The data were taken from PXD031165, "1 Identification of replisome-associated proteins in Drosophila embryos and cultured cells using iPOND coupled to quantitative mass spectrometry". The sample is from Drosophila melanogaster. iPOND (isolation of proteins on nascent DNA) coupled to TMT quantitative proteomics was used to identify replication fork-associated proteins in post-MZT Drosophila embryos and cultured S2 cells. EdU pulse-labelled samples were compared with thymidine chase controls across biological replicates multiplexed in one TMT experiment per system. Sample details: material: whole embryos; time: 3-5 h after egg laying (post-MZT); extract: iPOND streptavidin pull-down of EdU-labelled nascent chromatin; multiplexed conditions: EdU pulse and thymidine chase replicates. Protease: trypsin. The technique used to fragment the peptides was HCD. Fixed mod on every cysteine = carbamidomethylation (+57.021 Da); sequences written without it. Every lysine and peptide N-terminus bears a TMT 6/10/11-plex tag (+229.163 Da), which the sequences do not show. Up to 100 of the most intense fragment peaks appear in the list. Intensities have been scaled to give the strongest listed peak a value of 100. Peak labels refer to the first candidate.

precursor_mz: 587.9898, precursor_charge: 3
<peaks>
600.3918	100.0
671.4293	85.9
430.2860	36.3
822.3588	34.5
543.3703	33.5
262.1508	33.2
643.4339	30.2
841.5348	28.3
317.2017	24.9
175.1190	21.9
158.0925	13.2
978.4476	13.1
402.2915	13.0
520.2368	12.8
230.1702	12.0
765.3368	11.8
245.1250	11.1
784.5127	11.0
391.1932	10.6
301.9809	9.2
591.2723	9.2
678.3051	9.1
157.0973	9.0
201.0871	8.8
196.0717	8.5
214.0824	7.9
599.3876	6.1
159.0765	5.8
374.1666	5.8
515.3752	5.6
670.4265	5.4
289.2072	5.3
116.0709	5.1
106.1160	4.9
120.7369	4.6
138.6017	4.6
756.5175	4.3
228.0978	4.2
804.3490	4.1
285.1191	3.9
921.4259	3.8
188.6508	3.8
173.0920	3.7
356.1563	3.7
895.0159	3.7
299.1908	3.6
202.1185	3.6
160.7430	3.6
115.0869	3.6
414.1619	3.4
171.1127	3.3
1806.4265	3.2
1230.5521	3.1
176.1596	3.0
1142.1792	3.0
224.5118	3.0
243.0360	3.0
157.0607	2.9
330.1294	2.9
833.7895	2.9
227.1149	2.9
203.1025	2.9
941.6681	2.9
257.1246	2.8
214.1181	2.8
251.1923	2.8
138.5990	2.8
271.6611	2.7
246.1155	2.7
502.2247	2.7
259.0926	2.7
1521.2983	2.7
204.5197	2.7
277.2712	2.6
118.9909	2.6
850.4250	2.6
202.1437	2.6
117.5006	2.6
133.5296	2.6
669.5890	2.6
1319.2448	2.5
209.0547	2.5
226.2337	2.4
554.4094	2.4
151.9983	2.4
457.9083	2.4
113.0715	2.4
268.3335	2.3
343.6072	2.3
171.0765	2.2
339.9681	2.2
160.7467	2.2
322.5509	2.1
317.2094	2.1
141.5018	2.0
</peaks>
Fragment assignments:
y1 +R 175.12
y2 +S 262.15
y3 +E 391.19
y4 +E 520.24
y5 +A 591.27
y6 +S 678.31
y7 +S 765.34
y8 +G 822.36
y9 +V 921.43
y10 +G 978.45
b1 +S 317.20
b2 +L 430.29
b3 +L 543.37
b4 +G 600.39
b5 +A 671.43
b6 +L 784.51
b7 +G 841.53
y1-NH3 158.09
y2-NH3 245.13
y3-NH3 374.17
y4-H2O 502.22
y8-H2O 804.35
a1 289.21
a2 402.29
a3 515.38
a5 643.43
a6 756.52
int GV 157.10
int SA 159.08
int LG 171.11
int AE-CO 173.09
int AE 201.09
int GVG 214.12
int EE 259.09
int AEE 330.13
cleaved tag 230.17
Assignment: SLLGALGVGSSAEESR [high, 99%]
Modified residues: only the fixed ones; Molecular formula: C71[13C]4H129N20[15N]O27; Monoisotopic mass: 1760.9471 Da; Precursor mass error: +0.2 ppm; Cleavages seen: 15 of 15; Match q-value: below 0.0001; From protein: Zinc finger protein hangover (hang, Q9VXG1); Taxon: Drosophila melanogaster; Neutral mass: 1760.948 Da; Residues whose order the peaks leave open: none